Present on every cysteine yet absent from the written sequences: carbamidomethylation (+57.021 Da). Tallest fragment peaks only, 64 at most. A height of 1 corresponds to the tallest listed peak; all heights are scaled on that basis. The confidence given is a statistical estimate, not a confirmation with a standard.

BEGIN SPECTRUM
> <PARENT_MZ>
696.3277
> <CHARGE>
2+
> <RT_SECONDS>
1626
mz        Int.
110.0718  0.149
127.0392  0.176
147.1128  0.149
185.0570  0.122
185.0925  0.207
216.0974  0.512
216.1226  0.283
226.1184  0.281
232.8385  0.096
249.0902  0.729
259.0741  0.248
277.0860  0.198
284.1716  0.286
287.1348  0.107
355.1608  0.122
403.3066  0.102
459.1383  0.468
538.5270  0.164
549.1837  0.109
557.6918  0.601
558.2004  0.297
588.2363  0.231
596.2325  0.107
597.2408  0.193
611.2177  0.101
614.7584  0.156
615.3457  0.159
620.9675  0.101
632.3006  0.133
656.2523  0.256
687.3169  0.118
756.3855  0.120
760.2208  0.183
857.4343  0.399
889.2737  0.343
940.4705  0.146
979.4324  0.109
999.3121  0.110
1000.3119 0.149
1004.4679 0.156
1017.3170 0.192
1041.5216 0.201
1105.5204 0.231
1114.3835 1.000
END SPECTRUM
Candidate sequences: {"TNATM[Oxidation]TEETIHK": "very high, 99%"}
Modifications: oxidation on M5
Molecular formula: C56H94N16O23S
Mass error: +0.7 ppm
Explained intensity: 27%
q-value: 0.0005
From protein: Adenylosuccinate lyase (purB, D8DZV1)
Organism: Segatella baroniae
Precursor neutral mass: 1390.641 Da
Annotated peaks:
| m/z | ion |
|---|---|
| 110.0718 | immonium H |
| 147.1128 | y1 |
| 216.0974 | b2 |
| 284.1716 | y2 |
| 287.1348 | b3 |
| 614.7584 | b11-17^2 |
| 687.3169 | precursor-18^2 |
| 756.3855 | y6 |
| 857.4343 | y7 |
| 940.4705 | y8-64 |
| 1004.4679 | y8 |
| 1041.5216 | y9-64 |
| 1105.5204 | y9 |

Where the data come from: Sample: Segatella baroniae B14. Sample details: strain: B14; material: cells; medium: M2-B. The sample was digested using trypsin. Spectra were recorded on Q Exactive HF using HCD fragmentation.